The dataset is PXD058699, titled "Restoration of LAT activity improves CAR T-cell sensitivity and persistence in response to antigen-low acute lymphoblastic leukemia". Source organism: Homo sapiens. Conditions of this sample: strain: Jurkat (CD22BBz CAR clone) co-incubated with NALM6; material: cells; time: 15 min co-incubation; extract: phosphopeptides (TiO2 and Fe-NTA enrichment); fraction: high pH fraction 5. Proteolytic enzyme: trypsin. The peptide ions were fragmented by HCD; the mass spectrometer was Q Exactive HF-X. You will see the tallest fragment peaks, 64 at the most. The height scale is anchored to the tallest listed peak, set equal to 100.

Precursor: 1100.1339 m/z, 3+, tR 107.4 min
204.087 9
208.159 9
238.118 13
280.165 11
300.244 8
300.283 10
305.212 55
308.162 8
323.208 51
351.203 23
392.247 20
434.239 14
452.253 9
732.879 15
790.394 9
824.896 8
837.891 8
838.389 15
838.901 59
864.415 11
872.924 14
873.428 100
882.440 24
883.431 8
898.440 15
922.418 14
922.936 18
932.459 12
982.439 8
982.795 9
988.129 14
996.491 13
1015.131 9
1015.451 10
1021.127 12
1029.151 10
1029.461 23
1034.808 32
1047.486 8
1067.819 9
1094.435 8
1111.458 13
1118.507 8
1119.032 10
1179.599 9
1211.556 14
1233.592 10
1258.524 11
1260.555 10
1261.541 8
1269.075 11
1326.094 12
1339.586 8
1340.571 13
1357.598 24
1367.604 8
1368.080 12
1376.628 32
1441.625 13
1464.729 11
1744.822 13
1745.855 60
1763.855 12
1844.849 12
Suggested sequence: AS[Phospho]PITNDGEDEFVPS[Phospho]DGLDK[Label:2H(4)]DEYTFSPGK[Label:2H(4)] - 0.98
Precursor neutral mass: 3297.380 Da | Residues whose order the peaks leave open: A1-D7, G8-V13, P14-S15, G17-D19, E22-F25, G28-K29
Interpreted peaks: 208.159: y2, 305.212: y3, 392.247: y4, 932.459: y8, 1047.486: y9, 1179.599: y10, 1464.729: y13, 732.879: y13(2+), 790.394: y14(2+), 922.418: y16(2+), 1260.555: y22(2+), 824.896: y15-H3PO4(2+), 1745.855: y16-H3PO4, 873.428: y16-H3PO4(2+), 996.491: y18-H3PO4(2+), 1211.556: y22-H3PO4(2+), 1269.075: y23-H3PO4(2+), 1326.094: y24-H3PO4(2+), 1376.628: y25-H3PO4(2+), 238.118: b3-H3PO4, 351.203: b4-H3PO4, 452.253: b5-H3PO4, 1111.458: b11-H3PO4, 1258.524: b12-H3PO4, 1357.598: b13-H3PO4